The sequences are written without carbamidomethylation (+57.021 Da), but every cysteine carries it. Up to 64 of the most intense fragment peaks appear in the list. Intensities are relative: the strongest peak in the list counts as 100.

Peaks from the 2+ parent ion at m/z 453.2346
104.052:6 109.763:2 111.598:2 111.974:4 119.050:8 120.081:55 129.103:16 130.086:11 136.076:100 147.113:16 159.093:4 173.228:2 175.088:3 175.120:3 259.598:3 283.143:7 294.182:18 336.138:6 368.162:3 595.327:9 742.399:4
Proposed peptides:
1. YFGMIFK (95%)
PTMs: none
Formula: C46H64N8O9S
Error: +3.3 ppm
Observed mass: 904.455 Da
Labelled peaks: 147.11 [y1], 294.18 [y2], 595.33 [y5], 742.40 [y6], 368.16 [b3], 129.10 [y1-H2O], 130.09 [y1-NH3], 283.14 [a2], 336.14 [internal-FGM], 104.05 [immonium M], 120.08 [immonium F], 136.08 [immonium Y]

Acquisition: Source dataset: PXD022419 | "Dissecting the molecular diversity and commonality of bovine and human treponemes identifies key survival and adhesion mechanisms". Sample details: organism: Treponema pedis; material: cell pellet. Protease: trypsin. Acquisition instrument: Q Exactive.